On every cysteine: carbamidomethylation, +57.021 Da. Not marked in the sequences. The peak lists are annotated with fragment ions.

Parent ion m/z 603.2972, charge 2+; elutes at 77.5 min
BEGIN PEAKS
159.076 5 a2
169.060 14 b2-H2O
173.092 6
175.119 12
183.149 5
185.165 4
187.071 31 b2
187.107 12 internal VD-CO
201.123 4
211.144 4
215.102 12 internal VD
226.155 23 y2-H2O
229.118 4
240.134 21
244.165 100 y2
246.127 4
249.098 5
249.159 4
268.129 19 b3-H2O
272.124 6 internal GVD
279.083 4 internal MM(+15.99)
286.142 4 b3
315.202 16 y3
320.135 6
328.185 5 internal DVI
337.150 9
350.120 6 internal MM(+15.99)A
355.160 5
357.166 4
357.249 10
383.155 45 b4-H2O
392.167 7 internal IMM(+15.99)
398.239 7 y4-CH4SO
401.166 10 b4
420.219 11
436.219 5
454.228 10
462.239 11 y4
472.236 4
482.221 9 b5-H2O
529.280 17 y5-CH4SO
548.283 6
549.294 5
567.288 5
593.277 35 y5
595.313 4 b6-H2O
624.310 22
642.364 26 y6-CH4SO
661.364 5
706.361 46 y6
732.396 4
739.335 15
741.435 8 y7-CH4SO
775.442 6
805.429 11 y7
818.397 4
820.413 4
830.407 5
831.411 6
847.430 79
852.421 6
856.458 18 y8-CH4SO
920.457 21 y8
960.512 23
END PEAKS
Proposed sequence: EGVDVIMM(+15.99)APK (prob. 95%)
Modifications: oxidation on M8
Molecular formula: C51H88N12O17S2
Theoretical neutral mass: 1204.5832 Da
Mass error: -2.8 ppm
Bonds covered: 8 of 10
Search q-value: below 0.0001
Protein match: Ketol-acid reductoisomerase (NADP(+)) (ilvC, Q5LTP7)
Protein positions: 121-131
Looks chimeric with: ATPSHSTLCLDGFSSAR, charge 3, m/z 602.95; its peaks: b2 173.092, y1 175.119, y4 420.219, y5 567.288, y6 624.310, y7 739.335, y8 852.421

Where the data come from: Species listed for the study: Alteromonas macleodii and Ruegeria pomeroyi DSS-3. Sample conditions: strain: DSS-3; material: cells; medium: acetate. Digestion of the proteins employed trypsin. Mass spectrometer: Orbitrap Fusion.